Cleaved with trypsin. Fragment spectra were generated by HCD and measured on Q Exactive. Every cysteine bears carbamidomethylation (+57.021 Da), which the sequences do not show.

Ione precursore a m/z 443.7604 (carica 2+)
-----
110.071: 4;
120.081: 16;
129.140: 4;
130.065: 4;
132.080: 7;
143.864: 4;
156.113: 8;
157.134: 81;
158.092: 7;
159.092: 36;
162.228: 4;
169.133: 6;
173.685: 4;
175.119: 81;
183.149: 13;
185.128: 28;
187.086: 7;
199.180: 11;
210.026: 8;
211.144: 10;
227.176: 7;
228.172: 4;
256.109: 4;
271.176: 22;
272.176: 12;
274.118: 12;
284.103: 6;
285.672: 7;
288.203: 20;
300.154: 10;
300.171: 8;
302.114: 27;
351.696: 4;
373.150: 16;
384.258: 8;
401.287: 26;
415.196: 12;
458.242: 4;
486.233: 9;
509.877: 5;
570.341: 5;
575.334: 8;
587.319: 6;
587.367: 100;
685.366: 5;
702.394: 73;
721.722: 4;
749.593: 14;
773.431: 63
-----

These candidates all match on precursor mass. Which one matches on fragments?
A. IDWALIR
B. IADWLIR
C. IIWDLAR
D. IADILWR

B: IADWLIR. Matching b and y ions: 6 for A, 9 for B, 3 for C and 7 for D.

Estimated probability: 90%
Other candidates: LADWLLR, probability 5%
Ion assignments for the first candidate: a2 = 157.134, y1-NH3 = 158.092, W immonium = 159.092, y1 = 175.119, b2 = 185.128, internal LI-CO = 199.180, internal LI = 227.176, y2-NH3 = 271.176, internal WL-CO = 272.176, internal DW-CO = 274.118, y4-NH3++ = 285.672, y2 = 288.203, b3 = 300.154, internal WL = 300.171, internal DW = 302.114, internal ADW = 373.150, y3-NH3 = 384.258, y3 = 401.287, internal DWL = 415.196, a4 = 458.242, b4 = 486.233, y4-NH3 = 570.341, y4 = 587.367, y5-NH3 = 685.366, y5 = 702.394, y6 = 773.431